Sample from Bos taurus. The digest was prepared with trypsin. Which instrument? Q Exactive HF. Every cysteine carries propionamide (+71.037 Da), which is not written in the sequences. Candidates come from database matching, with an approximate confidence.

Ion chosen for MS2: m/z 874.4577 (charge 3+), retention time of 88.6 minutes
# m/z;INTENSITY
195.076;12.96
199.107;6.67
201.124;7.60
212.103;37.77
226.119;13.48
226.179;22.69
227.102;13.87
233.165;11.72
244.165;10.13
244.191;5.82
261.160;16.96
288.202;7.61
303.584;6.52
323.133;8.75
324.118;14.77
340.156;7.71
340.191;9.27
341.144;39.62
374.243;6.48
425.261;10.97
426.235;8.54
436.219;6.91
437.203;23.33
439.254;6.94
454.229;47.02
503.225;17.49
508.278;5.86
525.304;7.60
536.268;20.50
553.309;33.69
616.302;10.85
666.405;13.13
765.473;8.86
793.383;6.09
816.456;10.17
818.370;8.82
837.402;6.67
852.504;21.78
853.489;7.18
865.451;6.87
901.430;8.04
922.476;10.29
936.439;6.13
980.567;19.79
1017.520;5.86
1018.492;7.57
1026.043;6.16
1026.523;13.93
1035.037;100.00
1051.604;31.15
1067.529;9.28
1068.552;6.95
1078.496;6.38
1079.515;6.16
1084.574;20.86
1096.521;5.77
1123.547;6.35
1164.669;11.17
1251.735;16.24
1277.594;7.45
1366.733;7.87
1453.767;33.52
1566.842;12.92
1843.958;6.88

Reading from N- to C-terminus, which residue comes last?
R, arginine.

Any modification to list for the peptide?
No, none.

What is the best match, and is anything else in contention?
  NPELVPQNYISDSLAQSVIQHLR, probability 0.99

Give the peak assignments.
* 288.202 = y2
* 425.261 = y3
* 666.405 = y5
* 765.473 = y6
* 852.504 = y7
* 980.567 = y8
* 1051.604 = y9
* 1164.669 = y10
* 1251.735 = y11
* 1366.733 = y12
* 1453.767 = y13
* 1566.842 = y14
* 865.451 = y15++
* 1843.958 = y16
* 922.476 = y16++
* 1035.037 = y18++
* 1084.574 = y19++
* 212.103 = b2
* 341.144 = b3
* 454.229 = b4
* 1026.043 = y18-H2O++
* 1026.523 = y18-NH3++
* 195.076 = b2-NH3
* 323.133 = b3-H2O
* 324.118 = b3-NH3
* 436.219 = b4-H2O
* 437.203 = b4-NH3
* 536.268 = b5-NH3
* 426.235 = a4
* 199.107 = int(PE-CO)
* 201.124 = int(IS)
* 226.119 = int(PQ)
* 227.102 = int(PE)
* 439.254 = int(PELV)
* 503.225 = int(PQNY)

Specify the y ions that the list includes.
y2, y3, y5, y6, y7, y8, y9, y10, y11, y12, y13, y14, y15, y16, y18 and y19.

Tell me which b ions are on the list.
b2, b3 and b4.

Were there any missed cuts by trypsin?
No site was missed.